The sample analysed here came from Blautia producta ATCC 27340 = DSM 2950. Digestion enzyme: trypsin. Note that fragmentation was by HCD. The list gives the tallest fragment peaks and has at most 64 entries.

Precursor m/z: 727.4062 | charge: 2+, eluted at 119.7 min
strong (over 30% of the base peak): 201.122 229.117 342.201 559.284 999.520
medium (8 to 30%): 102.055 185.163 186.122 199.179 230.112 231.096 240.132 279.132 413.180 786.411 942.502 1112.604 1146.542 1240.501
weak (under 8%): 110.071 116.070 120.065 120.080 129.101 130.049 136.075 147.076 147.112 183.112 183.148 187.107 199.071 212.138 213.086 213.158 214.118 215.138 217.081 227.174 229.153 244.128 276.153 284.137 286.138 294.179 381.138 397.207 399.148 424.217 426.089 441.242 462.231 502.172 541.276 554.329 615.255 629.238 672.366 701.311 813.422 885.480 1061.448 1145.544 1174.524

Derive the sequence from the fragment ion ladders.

The precursor appears at m/z 727.4062 with charge 2+; its neutral mass is 1452.798 Da.

y series, reading in from the C-terminus, initial value water plus a proton (19.018):
y1 147.112: +128.094 = K
y2 276.153: +129.041 = E
y3 462.231: +186.078 = W
y4 559.284: +97.053 = P
y5 672.366: +113.082 = L/I
y6 786.411: +114.045 = N
y7 885.480: +99.069 = V
y8 942.502: +57.022 = G
y9 999.520: +57.018 = G
y10 1112.604: +113.084 = L/I
Last y -> MH+ (whole peptide): 341.20 = a gap of unknown composition

Here is the b series, read from the N-terminus and starting from a proton (1.007):
b2 229.117: +228.110 = a gap (could be D + L/I, or E + V, or M + P, in either order)
b3 342.201: +113.084 = L/I

The steps fix [228.110 Da]LLGGVNLPWEK, where a mass stands for residues that they leave open. Mass does not tell L from I, so L stands for either.

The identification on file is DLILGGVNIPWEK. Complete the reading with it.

228.110 = DL (calculated 228.111)
The peptide's calculated mass is 1452.798 Da.

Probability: 99%
Annotation:
- 102.06: imm. E
- 129.10: y1-H2O
- 147.11: y1
- 186.12: int. VN-CO
- 199.18: int. LI-CO
- 201.12: a2
- 214.12: int. VN
- 227.17: int. LI
- 229.12: b2
- 276.15: y2
- 284.14: int. PW
- 342.20: b3
- 413.18: int. PWE
- 462.23: y3
- 541.28: y4-H2O
- 559.28: y4
- 672.37: y5
- 786.41: y6
- 885.48: y7
- 942.50: y8
- 999.52: y9
- 1112.60: y10